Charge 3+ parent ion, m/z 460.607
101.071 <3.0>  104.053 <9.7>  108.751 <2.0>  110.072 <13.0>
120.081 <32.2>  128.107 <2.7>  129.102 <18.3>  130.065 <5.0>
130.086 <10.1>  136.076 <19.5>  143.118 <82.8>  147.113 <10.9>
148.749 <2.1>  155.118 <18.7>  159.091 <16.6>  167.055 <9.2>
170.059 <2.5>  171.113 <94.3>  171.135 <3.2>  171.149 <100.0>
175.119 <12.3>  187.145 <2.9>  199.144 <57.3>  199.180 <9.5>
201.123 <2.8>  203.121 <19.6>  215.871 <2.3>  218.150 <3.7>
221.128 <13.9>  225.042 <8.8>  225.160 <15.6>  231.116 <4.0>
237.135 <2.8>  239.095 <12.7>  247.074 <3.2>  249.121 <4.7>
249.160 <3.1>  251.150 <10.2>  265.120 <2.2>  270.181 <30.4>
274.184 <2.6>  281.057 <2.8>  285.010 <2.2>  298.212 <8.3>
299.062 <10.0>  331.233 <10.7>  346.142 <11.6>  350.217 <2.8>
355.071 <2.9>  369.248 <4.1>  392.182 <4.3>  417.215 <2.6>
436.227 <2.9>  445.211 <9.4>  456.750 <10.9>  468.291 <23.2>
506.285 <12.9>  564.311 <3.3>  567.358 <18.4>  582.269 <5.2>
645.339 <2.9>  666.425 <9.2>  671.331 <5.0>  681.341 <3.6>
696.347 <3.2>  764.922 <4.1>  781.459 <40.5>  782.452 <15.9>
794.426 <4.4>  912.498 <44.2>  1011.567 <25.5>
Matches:
  VAVVVMDVVHLAK, 99%
Modified residues: none
Source protein: RRP12-like protein (Rrp12, Q6P5B0)
Position in protein: 969-981
Peak annotations: [(147.113, "y1"), (218.150, "y2"), (331.233, "y3"), (468.291, "y4"), (567.358, "y5"), (666.425, "y6"), (781.459, "y7"), (912.498, "y8"), (456.750, "y8++"), (1011.567, "y9"), (506.285, "y9++"), (171.113, "b2"), (270.181, "b3"), (369.248, "b4"), (129.102, "y1-H2O"), (130.086, "y1-NH3"), (201.123, "y2-NH3"), (143.118, "a2"), (171.149, "internal-VV-CO"), (199.144, "internal-VV"), (203.121, "internal-VM-CO"), (231.116, "internal-VM"), (237.135, "internal-VH"), (247.074, "internal-MD"), (251.150, "internal-HL"), (298.212, "internal-VVV"), (346.142, "internal-VMD"), (350.217, "internal-VHL"), (445.211, "internal-VVMD"), (104.053, "immonium M"), (110.072, "immonium H")]

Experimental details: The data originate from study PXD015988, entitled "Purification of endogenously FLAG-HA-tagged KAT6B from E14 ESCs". Biological source: Mus musculus. Recorded for this sample: strain: E14 embryonic stem cells; material: nuclear extract; genotype: endogenous N-terminal FLAG-HA-tagged Kat6b; treatment: FLAG affinity purification, bait KAT6B; extract: anti-FLAG pull-down eluate, in-gel trypsin digest. Peptides were produced with trypsin as the protease. Data were collected with HCD fragmentation on Orbitrap Fusion Lumos.